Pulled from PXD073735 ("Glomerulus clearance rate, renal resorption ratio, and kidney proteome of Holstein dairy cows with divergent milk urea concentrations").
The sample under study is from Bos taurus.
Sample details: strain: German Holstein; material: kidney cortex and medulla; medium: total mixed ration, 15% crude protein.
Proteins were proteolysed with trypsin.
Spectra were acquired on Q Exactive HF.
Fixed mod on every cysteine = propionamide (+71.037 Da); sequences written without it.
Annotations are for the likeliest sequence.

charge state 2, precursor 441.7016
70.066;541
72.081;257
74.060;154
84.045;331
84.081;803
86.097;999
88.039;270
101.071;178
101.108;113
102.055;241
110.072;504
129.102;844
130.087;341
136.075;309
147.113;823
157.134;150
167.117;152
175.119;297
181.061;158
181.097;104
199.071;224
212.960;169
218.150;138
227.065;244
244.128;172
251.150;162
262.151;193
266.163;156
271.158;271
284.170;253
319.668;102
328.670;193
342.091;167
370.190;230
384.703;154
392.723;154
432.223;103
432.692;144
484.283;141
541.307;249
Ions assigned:
| m/z | ion |
|---|---|
| 147.113 | y1 +K |
| 284.170 | y2 +H |
| 484.283 | y4 +SL |
| 541.307 | y5 +G |
| 271.158 | y5++ |
| 328.670 | y6++ +D |
| 227.065 | b2 +[-17.0265]-QD |
| 342.091 | b3 +D |
| 129.102 | y1-H2O |
| 130.087 | y1-NH3 |
| 262.151 | y5-H2O++ |
| 319.668 | y6-H2O++ |
| 84.045 | a1 |
| 199.071 | a2 |
| 432.692 | parent-H2O++ |
| 251.150 | internal-LH |
| 84.081 | Imm-K-NH3 |
| 86.097 | Imm-L/I |
| 88.039 | Imm-D |
| 101.071 | Imm-Q |
| 101.108 | Imm-K |
| 110.072 | Imm-H |
Matches: {"[-17.0265]-QDDGSLHK": 0.99}
Modified residues: cyclisation to pyroglutamate on the N-terminus | Chemical formula: C36H55N11O15 | Precursor error: +0.8 ppm | Matched intensity: 67% | Cleavages seen: 5 of 7 | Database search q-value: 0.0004 | Source protein: Protein-glutamine gamma-glutamyltransferase 2 (TGM2, P51176) | Neutral mass: 881.389 Da | Residues whose order the peaks leave open: Q1-D2, S5-L6